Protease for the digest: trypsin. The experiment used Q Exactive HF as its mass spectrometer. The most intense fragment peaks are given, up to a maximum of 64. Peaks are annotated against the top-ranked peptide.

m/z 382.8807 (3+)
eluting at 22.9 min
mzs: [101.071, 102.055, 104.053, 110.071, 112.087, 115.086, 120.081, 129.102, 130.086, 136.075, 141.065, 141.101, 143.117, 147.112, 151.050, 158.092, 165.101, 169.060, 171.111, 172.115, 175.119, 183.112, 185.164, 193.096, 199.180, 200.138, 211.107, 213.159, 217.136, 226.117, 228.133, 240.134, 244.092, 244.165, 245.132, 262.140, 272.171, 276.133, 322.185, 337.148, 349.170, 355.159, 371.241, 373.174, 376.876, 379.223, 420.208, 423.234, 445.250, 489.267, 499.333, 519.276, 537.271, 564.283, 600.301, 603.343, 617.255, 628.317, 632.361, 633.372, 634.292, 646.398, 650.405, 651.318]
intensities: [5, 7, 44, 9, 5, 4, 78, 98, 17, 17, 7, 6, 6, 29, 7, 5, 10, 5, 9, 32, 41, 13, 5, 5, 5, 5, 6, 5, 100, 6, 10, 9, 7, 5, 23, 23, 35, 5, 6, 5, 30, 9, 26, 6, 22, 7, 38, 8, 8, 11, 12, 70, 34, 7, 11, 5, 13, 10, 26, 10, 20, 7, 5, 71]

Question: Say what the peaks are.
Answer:
ion	m/z
imm Q	101.071
a1	102.055
imm R-NH3	112.087
imm F	120.081
y1-NH3	158.092
y1	175.119
b2-H2O	240.134
y2	272.171
b3-H2O	355.159
y3	371.241
b3	373.174
p-H2O+++	376.876
y6-NH3++	379.223
y7++	445.250
y4	499.333
y5	646.398

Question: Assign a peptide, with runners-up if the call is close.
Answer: EKDQFKVPR
Match confidence: 99%

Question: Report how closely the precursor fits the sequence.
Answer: By calculation the m/z is 382.8804, which means an error of +0.8 ppm.

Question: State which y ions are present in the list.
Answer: y1, y2, y3, y4, y5 and y7.